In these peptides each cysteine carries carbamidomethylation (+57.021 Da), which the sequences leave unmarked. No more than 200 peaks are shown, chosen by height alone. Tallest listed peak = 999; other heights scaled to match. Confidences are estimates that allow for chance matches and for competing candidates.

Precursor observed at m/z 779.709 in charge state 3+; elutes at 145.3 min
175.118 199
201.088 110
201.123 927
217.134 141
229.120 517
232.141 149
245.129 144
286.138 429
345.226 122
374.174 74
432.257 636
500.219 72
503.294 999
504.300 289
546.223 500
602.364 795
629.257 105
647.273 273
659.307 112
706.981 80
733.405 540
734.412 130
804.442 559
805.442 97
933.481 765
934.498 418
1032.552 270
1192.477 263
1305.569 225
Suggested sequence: DIGMETPFEGDLVEAMVASIGR - 99%
Modifications: none | Formula: C100H161N25O35S2 | Monoisotopic mass: 2336.1028 Da | Bond coverage: 15 of 21 | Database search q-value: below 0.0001 | Neutral mass: 2336.105 Da | Order taken from the database: D1-I2, M4-E5, P7-D11
Explained peaks:
mz,ion
175.118,y(1)+
201.088,internal EA
201.123,a(2)+
217.134,internal PF-CO
229.120,b(2)+
232.141,y(2)+
245.129,internal PF
286.138,b(3)+
345.226,y(3)+
374.174,internal PFE
432.257,y(4)+
503.294,y(5)+
504.300,y(5)+ isotope
546.223,b(5)+
602.364,y(6)+
629.257,b(6)-H2O+
647.273,b(6)+
659.307,internal PFEGDL
733.405,y(7)+
734.412,y(7)+ isotope
804.442,y(8)+
805.442,y(8)+ isotope
933.481,y(9)+
1032.552,y(10)+
1192.477,b(11)+
1305.569,b(12)+

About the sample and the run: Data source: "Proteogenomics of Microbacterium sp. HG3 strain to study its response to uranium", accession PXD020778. Organism: Microbacterium sp. Sample conditions: strain: HG3. For digestion, trypsin was used. For these measurements the instrument was Q Exactive HF.